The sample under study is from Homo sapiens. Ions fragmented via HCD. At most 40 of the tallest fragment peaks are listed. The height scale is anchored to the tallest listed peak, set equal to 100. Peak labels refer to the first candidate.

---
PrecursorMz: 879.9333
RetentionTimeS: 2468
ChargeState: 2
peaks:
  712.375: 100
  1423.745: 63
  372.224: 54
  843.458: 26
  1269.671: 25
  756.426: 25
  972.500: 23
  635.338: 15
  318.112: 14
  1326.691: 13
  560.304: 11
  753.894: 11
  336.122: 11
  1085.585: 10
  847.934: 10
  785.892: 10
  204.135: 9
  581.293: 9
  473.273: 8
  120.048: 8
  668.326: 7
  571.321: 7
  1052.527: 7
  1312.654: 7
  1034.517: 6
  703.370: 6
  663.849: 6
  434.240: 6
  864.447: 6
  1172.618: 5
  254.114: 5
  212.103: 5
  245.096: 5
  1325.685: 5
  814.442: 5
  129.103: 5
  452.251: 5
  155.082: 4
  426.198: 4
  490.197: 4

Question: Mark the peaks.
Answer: y1-H2O+ = 129.10, internal PG = 155.08, y2+ = 204.14, internal M(ox)P = 245.10, b3-H2O+ = 318.11, b3+ = 336.12, y4+ = 372.22, b5-CH4SO+ = 426.20, internal PGPSL = 452.25, y5+ = 473.27, b5+ = 490.20, y6+ = 560.30, internal PGPSLE = 581.29, y13++ = 635.34, y14++ = 663.85, y15-H2O++ = 703.37, y15++ = 712.38, y16-CH4SO++ = 753.89, y8+ = 756.43, y16++ = 785.89, y9+ = 843.46, parent-CH4SO++ = 847.93, y10+ = 972.50, y11+ = 1085.59, y12+ = 1172.62, y13+ = 1269.67, y14+ = 1326.69, y15+ = 1423.75

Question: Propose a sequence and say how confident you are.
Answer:
* STM(ox)PGPSLESPVSTPAGK (0.99)
Further peaks fit a co-eluting peptide: ASAVESLRPSQQAPSGSDLANPQAQK (3+), giving y5+ = 571.32, b8+ = 814.44, y13+ = 1312.65, b13+ = 1325.69